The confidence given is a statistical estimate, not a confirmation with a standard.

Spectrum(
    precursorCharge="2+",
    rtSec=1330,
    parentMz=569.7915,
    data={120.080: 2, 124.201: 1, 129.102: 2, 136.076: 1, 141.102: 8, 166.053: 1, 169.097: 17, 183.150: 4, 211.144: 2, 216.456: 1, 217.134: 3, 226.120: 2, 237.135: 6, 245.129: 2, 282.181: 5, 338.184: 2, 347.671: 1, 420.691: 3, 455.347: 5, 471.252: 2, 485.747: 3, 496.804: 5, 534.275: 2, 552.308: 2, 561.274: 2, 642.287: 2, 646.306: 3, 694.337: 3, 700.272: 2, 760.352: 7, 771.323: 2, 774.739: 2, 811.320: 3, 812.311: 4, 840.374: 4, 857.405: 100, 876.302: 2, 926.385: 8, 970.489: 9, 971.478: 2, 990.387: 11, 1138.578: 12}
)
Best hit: APLPNGNHRY
How sure: 99%
Monoisotopic mass: 1137.5679 Da
Mass error: +0.4 ppm
Share of listed intensity explained: 70%
Bond coverage: 6 of 9
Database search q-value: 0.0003
Protein's organism: Homo sapiens
Residues the ladder does not order: G6-H8, R9-Y10
Fragment ions:
mz,ion
857.405,y7
169.097,b2
1138.578,prec
970.489,y8
141.102,a2
760.352,y6
282.181,b3
840.374,y7-NH3
183.150,int(PL-CO)
420.691,y7-NH3++
646.306,y5
485.747,y8++
534.275,y9++
338.184,y2
211.144,int(PL)
136.076,Y immonium

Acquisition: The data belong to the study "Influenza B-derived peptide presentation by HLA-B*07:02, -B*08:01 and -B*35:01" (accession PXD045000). The sample was sourced from Homo sapiens. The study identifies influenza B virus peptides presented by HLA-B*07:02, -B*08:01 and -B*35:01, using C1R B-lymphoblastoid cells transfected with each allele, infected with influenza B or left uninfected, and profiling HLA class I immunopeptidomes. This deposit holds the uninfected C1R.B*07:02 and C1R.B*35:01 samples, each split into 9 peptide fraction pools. Sample details: strain: C1R.B*35:01; material: B-lymphoblastoid cells; genotype: transfected with HLA-B*35:01; treatment: uninfected; extract: HLA class I peptides immunopurified with W6/32 antibody; fraction: pool 8. Protease digestion: not performed. Acquired on Q Exactive.